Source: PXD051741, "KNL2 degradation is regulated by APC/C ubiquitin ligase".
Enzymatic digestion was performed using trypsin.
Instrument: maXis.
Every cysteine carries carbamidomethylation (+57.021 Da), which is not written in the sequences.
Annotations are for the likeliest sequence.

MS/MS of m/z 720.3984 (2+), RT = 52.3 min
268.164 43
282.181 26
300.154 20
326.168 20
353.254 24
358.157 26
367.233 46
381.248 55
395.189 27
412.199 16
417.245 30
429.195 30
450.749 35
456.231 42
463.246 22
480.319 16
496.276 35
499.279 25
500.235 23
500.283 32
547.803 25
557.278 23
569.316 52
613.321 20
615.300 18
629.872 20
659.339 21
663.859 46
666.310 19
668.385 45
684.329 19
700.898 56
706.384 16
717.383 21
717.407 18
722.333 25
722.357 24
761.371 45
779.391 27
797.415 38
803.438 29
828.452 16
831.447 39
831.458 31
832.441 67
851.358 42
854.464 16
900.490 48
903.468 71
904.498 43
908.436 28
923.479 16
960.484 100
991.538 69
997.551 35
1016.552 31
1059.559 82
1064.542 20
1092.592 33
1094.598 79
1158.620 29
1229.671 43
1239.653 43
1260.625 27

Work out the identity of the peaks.
* 268.164 = internal PAV
* 282.181 = b3
* 353.254 = a4
* 367.233 = internal PAVV
* 381.248 = b4
* 456.231 = y4
* 480.319 = b5
* 496.276 = internal PAVVE
* 569.316 = y5
* 659.339 = internal PAVVEY
* 663.859 = y12++
* 668.385 = y6
* 831.447 = y7
* 960.484 = y8
* 1059.559 = y9
* 1158.620 = y10
* 1229.671 = y11

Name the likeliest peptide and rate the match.
  IPAVVEYVLSGHR, 90%

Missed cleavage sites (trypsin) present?
Zero missed sites.

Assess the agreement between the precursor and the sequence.
Taking 720.4039 as the calculated m/z, the error equals -7.6 ppm.

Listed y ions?
y4, y5, y6, y7, y8, y9, y10, y11 and y12.